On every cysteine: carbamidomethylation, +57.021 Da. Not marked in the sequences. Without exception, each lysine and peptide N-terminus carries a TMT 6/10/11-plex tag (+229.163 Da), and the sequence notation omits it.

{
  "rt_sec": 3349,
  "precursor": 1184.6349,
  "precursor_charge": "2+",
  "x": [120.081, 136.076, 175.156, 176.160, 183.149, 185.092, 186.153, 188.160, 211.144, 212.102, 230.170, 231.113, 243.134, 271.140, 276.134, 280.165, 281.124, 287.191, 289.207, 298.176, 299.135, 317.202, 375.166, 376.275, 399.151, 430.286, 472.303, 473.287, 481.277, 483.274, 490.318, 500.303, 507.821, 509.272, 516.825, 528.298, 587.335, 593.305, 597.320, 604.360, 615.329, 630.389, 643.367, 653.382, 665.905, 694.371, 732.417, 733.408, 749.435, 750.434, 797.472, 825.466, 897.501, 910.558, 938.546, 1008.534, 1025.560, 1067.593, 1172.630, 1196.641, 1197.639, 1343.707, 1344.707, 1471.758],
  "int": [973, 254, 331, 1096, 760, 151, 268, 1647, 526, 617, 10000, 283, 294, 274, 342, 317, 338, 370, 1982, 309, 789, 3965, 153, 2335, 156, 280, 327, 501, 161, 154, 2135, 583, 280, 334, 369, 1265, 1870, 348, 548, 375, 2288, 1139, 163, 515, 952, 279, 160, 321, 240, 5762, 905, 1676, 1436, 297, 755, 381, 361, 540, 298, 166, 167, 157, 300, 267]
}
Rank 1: SPNSPIIEEFQFPYNK, probability 99%
Theoretical neutral mass: 2367.2516 Da
Precursor mass error: +1.5 ppm
Bonds covered: 13 of 15
Measured neutral mass: 2367.255 Da
Residues the ladder does not order: P2-N3, P5-I6
Labelled peaks:
120.081 immonium F
136.076 immonium Y
183.149 PI-CO internal
185.092 SP internal
211.144 PI internal
212.102 PN internal
230.170 cleaved tag
243.134 IE internal
276.134 FQ internal
280.165 SPI-H2O internal
281.124 PNS-H2O internal
289.207 a1
298.176 SPI internal
299.135 PNS internal
317.202 b1
375.166 PYN internal
376.275 y1
473.287 y2-NH3
490.318 y2
500.303 a3
509.272 PNSPI internal
528.298 b3
587.335 a4
597.320 b4-H2O
615.329 b4
653.382 y3
694.371 b5-H2O
733.408 y4-NH3
750.434 y4
797.472 a6
825.466 b6
897.501 y5
910.558 a7
938.546 b7
1008.534 y6-NH3
1025.560 y6
1067.593 b8
1172.630 y7
1196.641 b9
1197.639 b9 isotope
1343.707 b10
1471.758 b11

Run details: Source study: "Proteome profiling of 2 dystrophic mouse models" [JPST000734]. Organism(s): Mus musculus. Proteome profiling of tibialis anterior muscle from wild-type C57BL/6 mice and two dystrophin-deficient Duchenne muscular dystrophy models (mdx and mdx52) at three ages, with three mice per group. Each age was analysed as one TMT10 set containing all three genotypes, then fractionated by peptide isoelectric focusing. Sample conditions: strain: C57BL/6 background; material: tibialis anterior muscle; health: mixed: healthy and Duchenne muscular dystrophy models; multiplexed genotypes: wild type, mdx, mdx52 (3 mice each); fraction: IEF fraction 58. The enzyme used for digestion was trypsin. MS2 spectra: HCD, acquired on Q Exactive.